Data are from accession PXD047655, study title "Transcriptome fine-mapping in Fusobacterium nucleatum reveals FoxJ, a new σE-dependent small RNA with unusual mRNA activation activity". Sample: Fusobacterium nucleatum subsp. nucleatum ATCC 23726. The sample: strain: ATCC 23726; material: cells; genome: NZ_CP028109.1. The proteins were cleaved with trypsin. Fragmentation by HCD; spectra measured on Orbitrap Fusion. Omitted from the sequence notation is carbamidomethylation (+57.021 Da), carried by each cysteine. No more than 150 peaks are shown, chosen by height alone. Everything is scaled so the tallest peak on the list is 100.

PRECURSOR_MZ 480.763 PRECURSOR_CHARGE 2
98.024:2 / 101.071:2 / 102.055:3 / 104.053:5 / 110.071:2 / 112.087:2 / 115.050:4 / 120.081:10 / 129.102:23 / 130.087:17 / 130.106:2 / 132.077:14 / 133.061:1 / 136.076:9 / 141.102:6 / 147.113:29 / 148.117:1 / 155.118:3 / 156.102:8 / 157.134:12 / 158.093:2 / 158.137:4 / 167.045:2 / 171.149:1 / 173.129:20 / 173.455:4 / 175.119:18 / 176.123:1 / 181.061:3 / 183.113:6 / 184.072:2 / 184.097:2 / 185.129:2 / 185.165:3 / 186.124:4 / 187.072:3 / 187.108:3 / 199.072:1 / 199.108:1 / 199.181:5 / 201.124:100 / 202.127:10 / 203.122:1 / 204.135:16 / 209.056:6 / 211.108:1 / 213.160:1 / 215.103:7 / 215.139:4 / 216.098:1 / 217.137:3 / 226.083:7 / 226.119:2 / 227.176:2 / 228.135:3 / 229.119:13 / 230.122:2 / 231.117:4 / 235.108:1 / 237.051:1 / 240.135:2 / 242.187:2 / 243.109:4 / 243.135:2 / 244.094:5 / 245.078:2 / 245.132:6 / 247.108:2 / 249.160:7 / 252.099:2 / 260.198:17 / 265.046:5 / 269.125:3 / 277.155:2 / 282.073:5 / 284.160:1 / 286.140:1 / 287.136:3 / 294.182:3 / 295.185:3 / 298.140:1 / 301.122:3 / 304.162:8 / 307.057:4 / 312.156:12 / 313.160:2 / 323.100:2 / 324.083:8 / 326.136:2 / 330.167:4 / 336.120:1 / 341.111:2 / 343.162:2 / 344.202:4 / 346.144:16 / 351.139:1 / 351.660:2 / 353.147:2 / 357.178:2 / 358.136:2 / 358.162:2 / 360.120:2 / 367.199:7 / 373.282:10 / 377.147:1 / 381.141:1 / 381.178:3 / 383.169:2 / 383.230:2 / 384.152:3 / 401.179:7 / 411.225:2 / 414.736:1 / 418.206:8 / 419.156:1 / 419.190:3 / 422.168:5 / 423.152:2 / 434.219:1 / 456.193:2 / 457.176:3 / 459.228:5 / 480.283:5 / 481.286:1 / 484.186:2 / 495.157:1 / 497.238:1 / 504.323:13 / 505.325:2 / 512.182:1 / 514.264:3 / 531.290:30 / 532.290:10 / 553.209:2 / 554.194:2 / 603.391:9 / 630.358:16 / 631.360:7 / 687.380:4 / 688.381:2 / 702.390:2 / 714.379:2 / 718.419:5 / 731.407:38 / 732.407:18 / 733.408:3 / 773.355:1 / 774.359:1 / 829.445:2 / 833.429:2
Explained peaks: y1+ at 147.11, y1-H2O+ at 129.10, y1-NH3+ at 130.09, y2+ at 260.20, y4+ at 504.32, y3+ at 373.28, y5+ at 603.39, b2-NH3+ at 226.08, y6+ at 718.42, immonium M at 104.05, b2+ at 243.11, immonium Q at 101.07, b3+ at 358.14, y2-H2O+ at 242.19, y4+ isotope at 505.33, y1-H2O+ isotope at 130.11, y7-NH3+ at 829.45, b3-NH3+ at 341.11, y1+ isotope at 148.12, y7-H2O++ at 414.74
Shortlist:
  NQDVMLIK, probability 0.95
PTMs: none | Elemental formula: C41H73N11O13S | Calculated mass: 959.5110 Da | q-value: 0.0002 | Species: Fusobacterium nucleatum | Neutral mass: 959.511 Da | Order taken from the database: N1-Q2
Likely co-fragmented peptide: DITVLNER (2+, m/z 480.26): y1+ at 175.12, b2+ at 229.12, y2+ at 304.16, b3+ at 330.17, y3+ at 418.21, y4+ at 531.29, y5+ at 630.36, y6+ at 731.41